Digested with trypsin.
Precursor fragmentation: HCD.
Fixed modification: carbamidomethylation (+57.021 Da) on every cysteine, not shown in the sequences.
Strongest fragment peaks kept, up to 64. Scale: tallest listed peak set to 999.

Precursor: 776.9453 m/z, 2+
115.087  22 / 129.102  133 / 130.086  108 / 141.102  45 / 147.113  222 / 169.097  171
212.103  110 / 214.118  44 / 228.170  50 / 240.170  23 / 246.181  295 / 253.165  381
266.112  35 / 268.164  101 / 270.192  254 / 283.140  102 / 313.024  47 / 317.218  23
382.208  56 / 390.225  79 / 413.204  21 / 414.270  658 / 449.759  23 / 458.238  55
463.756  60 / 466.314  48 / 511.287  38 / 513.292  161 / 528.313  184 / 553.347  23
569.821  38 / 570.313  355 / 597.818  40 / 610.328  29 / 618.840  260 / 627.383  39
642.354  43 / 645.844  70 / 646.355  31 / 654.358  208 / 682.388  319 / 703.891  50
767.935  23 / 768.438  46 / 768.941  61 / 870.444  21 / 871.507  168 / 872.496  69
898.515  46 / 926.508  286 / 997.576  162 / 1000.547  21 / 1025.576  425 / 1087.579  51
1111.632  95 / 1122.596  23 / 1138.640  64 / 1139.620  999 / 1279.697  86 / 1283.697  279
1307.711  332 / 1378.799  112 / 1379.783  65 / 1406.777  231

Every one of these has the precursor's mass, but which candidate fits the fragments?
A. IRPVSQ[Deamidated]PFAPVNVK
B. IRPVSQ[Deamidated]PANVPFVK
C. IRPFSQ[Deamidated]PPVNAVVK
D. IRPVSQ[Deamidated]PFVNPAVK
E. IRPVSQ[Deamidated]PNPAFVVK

D - IRPVSQ[Deamidated]PFVNPAVK.

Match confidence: secure, 99%
Assignments:
* 1139.620 = b10+
* 414.270 = y4+
* 1025.576 = b9+
* 253.165 = b2-NH3+
* 570.313 = b10++
* 1307.711 = b12+
* 682.388 = b6+
* 246.181 = y2+
* 926.508 = b8+
* 1283.697 = y12+
* 618.840 = b11++
* 270.192 = b2+
* 1406.777 = b13+
* 147.113 = y1+
* 654.358 = b12++
* 528.313 = y5+
* 169.097 = internal PA
* 871.507 = y8+
* 997.576 = a9+
* 513.292 = b9++
* 129.102 = y1-H2O+
* 212.103 = internal NP
* 130.086 = y1-NH3+
* 283.140 = internal NPA
* 268.164 = internal PAV
* 1111.632 = a10+
* 390.225 = b7++
* 645.844 = b12-NH3++
* 768.941 = prec-NH3++ M+1
* 463.756 = b8++
* 382.208 = internal VNPA
* 458.238 = internal PFVN
* 1087.579 = y10+
* 703.891 = b13++
* 228.170 = y2-H2O+
* 466.314 = b4+
* 898.515 = a8+
* 768.438 = prec-NH3++
* 141.102 = internal PA-CO
* 214.118 = internal VN
* 642.354 = y12++
* 627.383 = y6+
* 511.287 = y5-NH3+
* 610.328 = b11-NH3++
* 553.347 = b5+
* 767.935 = prec-H2O++
* 1122.596 = b10-NH3+
* 317.218 = y3+
* 1000.547 = y9+
* 413.204 = internal PVSQ[Deamidated]